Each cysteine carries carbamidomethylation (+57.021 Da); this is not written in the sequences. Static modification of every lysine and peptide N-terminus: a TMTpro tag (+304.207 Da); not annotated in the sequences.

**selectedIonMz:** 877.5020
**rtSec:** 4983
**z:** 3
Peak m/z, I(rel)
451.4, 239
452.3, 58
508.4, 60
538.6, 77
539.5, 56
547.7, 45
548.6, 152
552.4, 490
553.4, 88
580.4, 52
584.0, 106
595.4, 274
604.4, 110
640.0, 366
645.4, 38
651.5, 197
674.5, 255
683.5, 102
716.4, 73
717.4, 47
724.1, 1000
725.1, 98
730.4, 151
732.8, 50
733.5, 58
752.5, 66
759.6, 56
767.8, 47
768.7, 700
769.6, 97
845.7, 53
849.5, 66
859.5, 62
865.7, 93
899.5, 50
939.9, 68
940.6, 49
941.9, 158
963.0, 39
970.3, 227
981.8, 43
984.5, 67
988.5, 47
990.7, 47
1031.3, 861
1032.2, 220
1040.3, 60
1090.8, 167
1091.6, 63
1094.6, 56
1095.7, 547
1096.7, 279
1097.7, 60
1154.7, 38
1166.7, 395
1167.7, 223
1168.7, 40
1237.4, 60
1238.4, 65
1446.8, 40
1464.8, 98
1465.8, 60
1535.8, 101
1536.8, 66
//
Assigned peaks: b12-H2O^2 (724.1), b18-H2O^2 (1031.3), b13^2 (768.7), y7 (1095.7), y2 (552.4), y8 (1166.7), b10^2 (640.0), y7 iso1 (1096.7), b11-H2O^2 (674.5), y1 (451.4), y8 iso1 (1167.7), y3 (651.5), b19^2 (1090.8), y7^2 (548.6), b9^2 (604.4), y8^2 (584.0), b11^2 (683.5), b13 (1535.8), b12 (1464.8), y2 iso1 (553.4), b13 iso1 (1536.8), y4 (752.5), b18^2 (1040.3), b12 iso1 (1465.8), y1 iso1 (452.3), b8 (1094.6), b13-H2O^2 (759.6), a3 (580.4), y5 (899.5), b17^2 (990.7), b12-H2O (1446.8)
Ranked matches:
1. TSDVSQATLASVAPVFTVTK: probable
Chemical formula: C105[13C]14H198N24[15N]4O37
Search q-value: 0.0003
Precursor neutral mass: 2629.484 Da

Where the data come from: Sample species: Homo sapiens. Proteins were cut into peptides with trypsin. Fragmentation was carried out by CID, with Orbitrap Eclipse as the instrument. Fragment masses are of low resolution, good to about 0.5 m/z.